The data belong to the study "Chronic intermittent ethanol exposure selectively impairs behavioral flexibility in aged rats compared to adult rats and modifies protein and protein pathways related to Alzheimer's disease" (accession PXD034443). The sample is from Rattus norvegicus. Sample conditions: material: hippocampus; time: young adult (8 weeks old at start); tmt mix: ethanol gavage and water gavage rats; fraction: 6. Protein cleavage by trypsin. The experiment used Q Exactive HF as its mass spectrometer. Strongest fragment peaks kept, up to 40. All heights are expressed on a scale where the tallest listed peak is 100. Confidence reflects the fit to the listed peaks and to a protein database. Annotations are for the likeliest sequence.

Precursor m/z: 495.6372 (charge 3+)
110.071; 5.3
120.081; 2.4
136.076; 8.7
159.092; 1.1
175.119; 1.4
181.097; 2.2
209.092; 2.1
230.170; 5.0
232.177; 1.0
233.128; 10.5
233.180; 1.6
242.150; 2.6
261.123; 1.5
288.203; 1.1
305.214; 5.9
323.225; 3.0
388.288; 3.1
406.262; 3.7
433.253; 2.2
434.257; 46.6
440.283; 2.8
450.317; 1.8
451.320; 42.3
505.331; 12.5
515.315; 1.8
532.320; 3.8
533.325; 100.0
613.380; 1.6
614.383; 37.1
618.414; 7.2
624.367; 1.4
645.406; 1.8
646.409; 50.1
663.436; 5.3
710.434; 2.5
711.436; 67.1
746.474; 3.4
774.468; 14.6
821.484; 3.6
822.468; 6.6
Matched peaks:
533.325  b2
711.436  y3
646.409  b3
434.257  b1
451.320  y1
614.383  y2
774.468  b4
505.331  a2
233.128  int(PY-CO)
136.076  imm(Y)
618.414  a3
822.468  y4-NH3
305.214  whole tag
406.262  a1
821.484  y4-H2O
746.474  a4
242.150  int(LQ)
515.315  b2-H2O
261.123  int(PY)
Rank 1: (+304.21)-EVLQPYK(+304.21)
Estimated confidence: 99%
Modified residues: a TMTpro tag on the N-terminus and a TMTpro tag on K7
Cleavages seen: 6 of 6
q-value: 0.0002
Protein: Glutaredoxin-like protein (C18h5orf63, A0ABK0L350)
Protein positions: 99-105
Taxon: Rattus norvegicus
Observed mass: 1483.890 Da